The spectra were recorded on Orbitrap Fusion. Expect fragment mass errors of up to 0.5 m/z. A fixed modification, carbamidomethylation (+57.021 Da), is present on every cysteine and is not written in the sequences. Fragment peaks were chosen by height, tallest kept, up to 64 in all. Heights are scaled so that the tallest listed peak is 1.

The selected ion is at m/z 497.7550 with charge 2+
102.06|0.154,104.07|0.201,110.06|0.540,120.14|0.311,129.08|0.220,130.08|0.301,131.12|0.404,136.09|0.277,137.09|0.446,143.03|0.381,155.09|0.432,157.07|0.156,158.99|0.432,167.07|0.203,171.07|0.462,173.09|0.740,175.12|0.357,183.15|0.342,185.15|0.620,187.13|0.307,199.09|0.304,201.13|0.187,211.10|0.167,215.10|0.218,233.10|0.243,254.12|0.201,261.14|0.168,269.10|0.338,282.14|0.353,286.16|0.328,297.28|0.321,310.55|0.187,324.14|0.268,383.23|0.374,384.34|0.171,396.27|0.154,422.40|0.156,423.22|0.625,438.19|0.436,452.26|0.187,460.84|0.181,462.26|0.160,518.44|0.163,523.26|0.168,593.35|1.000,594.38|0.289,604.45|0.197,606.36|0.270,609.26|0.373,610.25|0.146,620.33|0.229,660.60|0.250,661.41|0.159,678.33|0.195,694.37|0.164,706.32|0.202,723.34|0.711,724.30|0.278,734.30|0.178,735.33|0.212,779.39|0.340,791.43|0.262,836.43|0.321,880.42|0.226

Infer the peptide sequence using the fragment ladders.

The 2+ precursor ion, m/z 497.7550, has neutral mass 993.495 Da.

y series read C-terminus first; origin at water plus a proton (19.018):
y ion 155.09: +136.07 = a gap, not read here
y ion 286.16: +131.07 = M
y ion 423.22: +137.06 = H
y ion 609.26: +186.04 = W
y ion 723.34: +114.08 = N
y ion 836.43: +113.09 = L/I
From the last y ion to the intact peptide (MH+): 158.07 = a gap, perhaps A + S, or G + T

So far the sequence reads <gap 158.07>LNWHM<gap 136.07>, with masses in place of the unread parts. I and L are not distinguished.

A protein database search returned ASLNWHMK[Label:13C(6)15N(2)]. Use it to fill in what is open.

The gap of 158.07 is AS, calculated 158.069.
The gap of 136.07 is K[Label:13C(6)15N(2)], calculated 136.109.
Calculated mass 993.495 Da; observed 993.495 Da.

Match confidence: 99%
Ions assigned:
imm(M)	104.07
imm(H)	110.06
a2	131.12
y1-H2O	137.09
y1	155.09
b3-H2O	254.12
y2	286.16
y3	423.22
y7++	462.26
y4	609.26
y4 13C	610.25
y5-NH3	706.32
y5	723.34
y5 13C	724.30
y6	836.43